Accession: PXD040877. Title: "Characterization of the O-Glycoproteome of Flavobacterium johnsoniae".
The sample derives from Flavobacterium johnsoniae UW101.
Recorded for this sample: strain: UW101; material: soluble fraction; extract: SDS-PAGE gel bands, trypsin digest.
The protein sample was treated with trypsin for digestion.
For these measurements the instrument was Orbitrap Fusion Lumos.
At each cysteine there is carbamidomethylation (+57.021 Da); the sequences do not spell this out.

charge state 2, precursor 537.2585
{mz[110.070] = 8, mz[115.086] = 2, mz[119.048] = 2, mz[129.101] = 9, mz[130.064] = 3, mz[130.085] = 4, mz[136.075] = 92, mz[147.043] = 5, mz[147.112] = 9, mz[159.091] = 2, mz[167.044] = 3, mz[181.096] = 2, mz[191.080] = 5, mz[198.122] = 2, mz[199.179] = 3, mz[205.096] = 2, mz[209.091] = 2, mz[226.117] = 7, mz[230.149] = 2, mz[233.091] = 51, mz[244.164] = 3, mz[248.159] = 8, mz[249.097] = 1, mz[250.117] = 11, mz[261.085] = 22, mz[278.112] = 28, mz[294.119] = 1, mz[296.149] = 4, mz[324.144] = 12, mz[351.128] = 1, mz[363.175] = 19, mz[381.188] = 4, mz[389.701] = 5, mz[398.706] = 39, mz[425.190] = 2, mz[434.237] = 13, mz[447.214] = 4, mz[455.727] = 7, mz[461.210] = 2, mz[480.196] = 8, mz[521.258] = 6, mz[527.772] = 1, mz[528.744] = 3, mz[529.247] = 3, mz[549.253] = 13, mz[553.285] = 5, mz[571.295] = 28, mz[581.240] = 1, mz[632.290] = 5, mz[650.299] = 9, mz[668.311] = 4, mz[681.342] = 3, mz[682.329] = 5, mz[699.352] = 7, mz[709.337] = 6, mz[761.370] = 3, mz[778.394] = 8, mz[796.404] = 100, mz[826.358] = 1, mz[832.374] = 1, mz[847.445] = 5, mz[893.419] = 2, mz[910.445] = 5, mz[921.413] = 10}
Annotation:
m/z 147.112: y1
m/z 248.159: y2
m/z 434.237: y3
m/z 571.295: y4
m/z 699.352: y5
m/z 796.404: y6
m/z 398.706: y6^2+
m/z 910.445: y7
m/z 455.727: y7^2+
m/z 278.112: b2
m/z 826.358: b6
m/z 129.101: y1-H2O
m/z 130.085: y1-NH3
m/z 230.149: y2-H2O
m/z 553.285: y4-H2O
m/z 681.342: y5-H2O
m/z 682.329: y5-NH3
m/z 778.394: y6-H2O
m/z 389.701: y6-H2O^2+
m/z 893.419: y7-NH3
m/z 447.214: y7-NH3^2+
m/z 261.085: b2-NH3
m/z 250.117: a2
m/z 528.744: precursor-NH3^2+
m/z 198.122: int PQ-CO
m/z 226.117: int PQ
m/z 296.149: int HW-CO
m/z 324.144: int HW
m/z 363.175: int PQH
m/z 425.190: int HWT
m/z 549.253: int PQHW
m/z 650.299: int PQHWT
m/z 110.070: immonium H
m/z 136.075: immonium Y
m/z 159.091: immonium W
m/z 529.247: precursor-NH3^2+ 13C
Peptide: YNPQHWTK [99%]
Chemical formula: C50H68N14O13
Monoisotopic mass: 1072.5090 Da
Precursor mass error: -6.1 ppm
Backbone bonds with an ion: 7 of 7
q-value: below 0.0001
Observed mass: 1072.502 Da